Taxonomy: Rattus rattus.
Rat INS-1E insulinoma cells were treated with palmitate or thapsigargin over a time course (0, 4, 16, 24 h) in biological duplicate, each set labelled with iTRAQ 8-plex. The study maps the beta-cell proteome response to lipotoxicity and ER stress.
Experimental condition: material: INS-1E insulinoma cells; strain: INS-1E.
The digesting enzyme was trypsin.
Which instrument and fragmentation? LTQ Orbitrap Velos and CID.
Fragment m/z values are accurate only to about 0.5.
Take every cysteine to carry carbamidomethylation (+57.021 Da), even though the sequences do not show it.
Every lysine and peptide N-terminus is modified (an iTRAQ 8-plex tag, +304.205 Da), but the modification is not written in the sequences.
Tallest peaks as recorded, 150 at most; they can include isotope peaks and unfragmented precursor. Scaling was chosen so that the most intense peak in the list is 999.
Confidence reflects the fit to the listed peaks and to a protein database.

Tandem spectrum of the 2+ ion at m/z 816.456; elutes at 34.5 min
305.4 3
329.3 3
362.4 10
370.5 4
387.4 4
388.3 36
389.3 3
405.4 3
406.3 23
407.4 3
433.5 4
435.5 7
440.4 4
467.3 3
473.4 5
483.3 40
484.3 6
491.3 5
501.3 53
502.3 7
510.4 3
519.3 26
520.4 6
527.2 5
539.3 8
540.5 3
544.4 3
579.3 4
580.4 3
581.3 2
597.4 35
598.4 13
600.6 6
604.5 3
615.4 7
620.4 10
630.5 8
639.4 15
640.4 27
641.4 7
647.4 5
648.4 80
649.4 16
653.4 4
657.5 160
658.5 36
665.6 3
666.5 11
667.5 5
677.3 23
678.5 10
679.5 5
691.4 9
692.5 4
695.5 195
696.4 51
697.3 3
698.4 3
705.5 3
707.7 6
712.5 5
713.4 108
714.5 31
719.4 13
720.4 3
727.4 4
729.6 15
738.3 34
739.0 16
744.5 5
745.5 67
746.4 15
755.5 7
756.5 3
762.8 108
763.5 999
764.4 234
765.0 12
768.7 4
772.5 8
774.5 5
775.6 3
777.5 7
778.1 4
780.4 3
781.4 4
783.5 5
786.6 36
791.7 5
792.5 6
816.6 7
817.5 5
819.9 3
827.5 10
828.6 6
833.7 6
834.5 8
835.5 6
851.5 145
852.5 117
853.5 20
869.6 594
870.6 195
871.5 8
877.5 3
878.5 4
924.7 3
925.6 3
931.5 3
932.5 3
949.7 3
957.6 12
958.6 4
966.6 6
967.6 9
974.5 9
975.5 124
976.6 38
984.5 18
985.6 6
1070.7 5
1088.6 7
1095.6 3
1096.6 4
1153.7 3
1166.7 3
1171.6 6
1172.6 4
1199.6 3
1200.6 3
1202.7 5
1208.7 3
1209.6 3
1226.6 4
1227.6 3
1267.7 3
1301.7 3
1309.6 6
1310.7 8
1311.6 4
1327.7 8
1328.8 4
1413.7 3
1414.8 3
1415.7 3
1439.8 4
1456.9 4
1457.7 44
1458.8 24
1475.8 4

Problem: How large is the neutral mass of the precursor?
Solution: The value is 1630.897 Da, the product of (m/z − 1.00728) and 2.

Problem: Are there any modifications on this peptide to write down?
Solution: No reportable modification.

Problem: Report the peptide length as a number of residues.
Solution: 11 residues in total.

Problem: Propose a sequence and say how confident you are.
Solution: TLEDPDLNVRR 0.99

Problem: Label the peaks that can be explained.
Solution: b1 = 406.3, b1+i = 407.4, b2-H2O = 501.3, b2-H2O+i = 502.3, b2 = 519.3, b2+i = 520.4, y5-NH3 = 640.4, y5-NH3+i = 641.4, b3 = 648.4, b3+i = 649.4, y5 = 657.5, y5+i = 658.5, b4-H2O = 745.5, b4-H2O+i = 746.4, b4 = 763.5, b4+i = 764.4, y7-H2O = 851.5, y7 = 869.6, y7+i = 870.6, b6 = 975.5, b6+i = 976.6, b10 = 1457.7, b10+i = 1458.8

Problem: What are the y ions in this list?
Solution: y5 and y7.

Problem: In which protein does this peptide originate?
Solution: Cullin-associated NEDD8-dissociated protein 1 (Cand1, P97536, Rattus norvegicus), residues 1014 to 1024.

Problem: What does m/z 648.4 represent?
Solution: Peak m/z 648.4 -> b3: the first 3 residues (TLE), charge 1+.